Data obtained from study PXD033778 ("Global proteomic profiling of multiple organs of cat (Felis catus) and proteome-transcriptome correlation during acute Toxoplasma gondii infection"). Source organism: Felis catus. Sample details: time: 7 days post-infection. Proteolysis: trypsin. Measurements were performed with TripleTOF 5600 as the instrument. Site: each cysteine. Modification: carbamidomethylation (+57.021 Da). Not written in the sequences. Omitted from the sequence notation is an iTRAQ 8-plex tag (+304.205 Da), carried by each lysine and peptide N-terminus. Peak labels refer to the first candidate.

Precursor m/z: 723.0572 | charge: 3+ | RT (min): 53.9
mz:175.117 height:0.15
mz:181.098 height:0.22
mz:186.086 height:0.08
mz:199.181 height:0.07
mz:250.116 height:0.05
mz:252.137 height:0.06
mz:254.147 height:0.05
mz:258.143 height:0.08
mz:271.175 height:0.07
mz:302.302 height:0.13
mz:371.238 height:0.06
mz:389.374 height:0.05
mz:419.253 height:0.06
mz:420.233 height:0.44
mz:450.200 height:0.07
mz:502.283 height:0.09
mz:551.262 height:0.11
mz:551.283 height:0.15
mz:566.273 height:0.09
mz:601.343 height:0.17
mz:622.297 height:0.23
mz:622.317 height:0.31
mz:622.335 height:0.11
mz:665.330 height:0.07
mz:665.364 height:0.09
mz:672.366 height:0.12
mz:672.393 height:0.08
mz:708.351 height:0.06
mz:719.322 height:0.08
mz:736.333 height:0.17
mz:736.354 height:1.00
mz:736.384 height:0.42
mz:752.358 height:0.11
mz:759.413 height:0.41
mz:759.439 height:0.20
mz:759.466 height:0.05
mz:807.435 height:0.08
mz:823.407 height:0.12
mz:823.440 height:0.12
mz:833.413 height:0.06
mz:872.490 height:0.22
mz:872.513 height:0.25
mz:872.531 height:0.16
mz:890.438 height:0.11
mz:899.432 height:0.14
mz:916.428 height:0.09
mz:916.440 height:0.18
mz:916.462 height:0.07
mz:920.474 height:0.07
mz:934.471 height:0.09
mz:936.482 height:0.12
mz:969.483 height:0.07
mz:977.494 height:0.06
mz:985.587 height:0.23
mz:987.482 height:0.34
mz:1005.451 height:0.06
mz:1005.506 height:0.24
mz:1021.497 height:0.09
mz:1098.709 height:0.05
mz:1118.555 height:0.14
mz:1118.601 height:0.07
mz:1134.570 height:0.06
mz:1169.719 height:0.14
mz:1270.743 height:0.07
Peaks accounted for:
y1 +R: 175.117
y4 +MM[+15.9949]L: 566.273
y6 +AV: 736.384
y7 +S: 823.407
y8 +L: 936.482
b1 +D: 420.233
b2 +M: 551.283
b3 +A: 622.317
b4 +N: 736.354
b5 +P: 833.413
b6 +T: 934.471
b7 +A: 1005.506
b8 +L: 1118.601
y2-NH3: 271.175
y3-CH4SO: 371.238
y4-CH4SO: 502.283
y7-CH4SO: 759.413
y9-CH4SO: 985.587
b4-NH3: 719.322
b6-H2O: 916.440
b7-H2O: 987.482
internal AN: 186.086
internal SAV: 258.143
Likeliest peptide: DMANPTALLLSAVMM[+15.9949]LR
Conf.: tentative
Lower-ranked matches: DMANPTALLLSAVM[+15.9949]MLR (tentative)
Positional isomers that this scan does not fully resolve.
Taxon: Felis catus; Measured neutral mass: 2166.150 Da